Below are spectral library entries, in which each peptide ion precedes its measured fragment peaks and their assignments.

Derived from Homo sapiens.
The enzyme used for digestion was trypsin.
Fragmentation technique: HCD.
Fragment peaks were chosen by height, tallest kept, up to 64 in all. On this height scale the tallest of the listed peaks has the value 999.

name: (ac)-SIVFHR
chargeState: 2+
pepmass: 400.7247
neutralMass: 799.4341
mz: [110.0718, 112.0872, 120.0812, 130.0503, 155.0930, 158.0923, 171.1494, 173.1289, 175.1193, 185.1652, 197.1288, 201.1241, 213.1600, 215.1395, 219.1495, 225.1238, 230.1268, 243.1344, 252.1456, 257.1400, 268.1086, 277.1407, 279.6613, 285.1352, 294.1665, 295.1519, 312.1784, 314.2098, 336.2035, 342.2022, 343.7153, 384.2024, 424.2092, 442.2201, 459.2471, 488.3209, 498.2825, 541.2898, 558.3157, 589.3692, 671.4000, 686.4205]
i: [50, 10, 30, 20, 10, 18, 12, 37, 298, 103, 29, 27, 35, 14, 31, 344, 47, 161, 33, 15, 11, 16, 122, 59, 18, 54, 210, 23, 49, 53, 17, 29, 19, 43, 999, 13, 11, 48, 902, 20, 82, 10]
label: ["H immonium", "R-NH3 immonium", "F immonium", "b1", null, "y1-NH3", null, null, "y1", "internal-IV-CO", null, null, "internal-IV", "a2", null, "b2-H2O", null, "b2", null, "internal-FH-CO", null, null, "y4++", "internal-FH", "y2-H2O", "y2-NH3", "y2", "a3", "y5++", "b3", null, "internal-VFH", null, "y3-NH3", "y3", null, null, "y4-NH3", "y4", null, "y5", null]
Probability correct: 0.99